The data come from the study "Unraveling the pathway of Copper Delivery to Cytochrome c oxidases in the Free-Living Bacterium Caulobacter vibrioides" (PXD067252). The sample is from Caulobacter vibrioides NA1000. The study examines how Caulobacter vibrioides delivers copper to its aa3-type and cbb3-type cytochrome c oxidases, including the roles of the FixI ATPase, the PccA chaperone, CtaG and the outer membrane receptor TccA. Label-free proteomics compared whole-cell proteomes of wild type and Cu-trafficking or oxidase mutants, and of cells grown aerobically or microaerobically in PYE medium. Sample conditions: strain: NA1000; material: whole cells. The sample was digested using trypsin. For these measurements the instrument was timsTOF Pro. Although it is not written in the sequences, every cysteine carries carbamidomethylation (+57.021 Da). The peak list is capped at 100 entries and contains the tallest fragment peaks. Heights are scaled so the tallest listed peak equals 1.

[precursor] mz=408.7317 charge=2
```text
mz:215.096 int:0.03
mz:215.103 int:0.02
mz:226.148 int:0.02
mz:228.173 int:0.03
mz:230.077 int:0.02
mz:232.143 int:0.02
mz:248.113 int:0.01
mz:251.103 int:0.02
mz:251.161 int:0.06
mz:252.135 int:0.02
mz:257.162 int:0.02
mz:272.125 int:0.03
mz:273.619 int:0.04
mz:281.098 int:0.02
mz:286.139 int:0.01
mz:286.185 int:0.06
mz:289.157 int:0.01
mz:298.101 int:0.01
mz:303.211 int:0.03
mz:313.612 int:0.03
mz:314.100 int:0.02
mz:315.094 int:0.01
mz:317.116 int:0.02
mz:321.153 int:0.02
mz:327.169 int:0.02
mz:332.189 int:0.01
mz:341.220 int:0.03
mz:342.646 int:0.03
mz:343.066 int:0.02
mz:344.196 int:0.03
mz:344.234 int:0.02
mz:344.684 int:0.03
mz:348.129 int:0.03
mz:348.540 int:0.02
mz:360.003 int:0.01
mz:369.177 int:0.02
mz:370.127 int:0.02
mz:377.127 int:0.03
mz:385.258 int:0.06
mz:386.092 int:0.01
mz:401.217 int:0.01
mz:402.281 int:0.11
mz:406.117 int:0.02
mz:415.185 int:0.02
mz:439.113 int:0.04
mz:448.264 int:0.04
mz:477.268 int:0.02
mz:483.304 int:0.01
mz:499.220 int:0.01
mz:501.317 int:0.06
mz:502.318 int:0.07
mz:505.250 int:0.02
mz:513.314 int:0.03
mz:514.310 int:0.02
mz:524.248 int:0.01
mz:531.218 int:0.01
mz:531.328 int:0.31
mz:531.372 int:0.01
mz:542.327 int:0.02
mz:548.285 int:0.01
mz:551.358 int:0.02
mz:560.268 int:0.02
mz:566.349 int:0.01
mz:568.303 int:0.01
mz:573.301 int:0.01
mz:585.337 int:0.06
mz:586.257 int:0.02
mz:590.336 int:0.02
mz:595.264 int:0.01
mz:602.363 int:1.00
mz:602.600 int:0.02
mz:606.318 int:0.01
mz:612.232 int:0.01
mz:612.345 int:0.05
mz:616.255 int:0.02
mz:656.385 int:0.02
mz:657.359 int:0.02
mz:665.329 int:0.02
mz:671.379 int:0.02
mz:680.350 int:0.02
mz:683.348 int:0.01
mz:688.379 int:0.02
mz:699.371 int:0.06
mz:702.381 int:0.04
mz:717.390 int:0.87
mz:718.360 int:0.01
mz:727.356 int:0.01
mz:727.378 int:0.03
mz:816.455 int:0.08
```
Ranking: {"VDAEVKR": 0.98}
PTMs: none
Molecular formula: C34H61N11O12
Theoretical neutral mass: 815.4501 Da
Bonds covered: 5 of 6
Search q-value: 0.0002
Organism: Caulobacter vibrioides
Termini: one end was not made by the enzyme
Residues whose order the peaks leave open: K6-R7
Fragment annotation: 215.103 b2; 257.162 y4-H2O(2+); 286.139 b3; 286.185 y2-NH3; 303.211 y2; 385.258 y3-NH3; 402.281 y3; 415.185 b4; 513.314 y4-H2O; 531.328 y4; 585.337 y5-NH3; 602.363 y5; 699.371 y6-H2O; 717.390 y6; 816.455 parent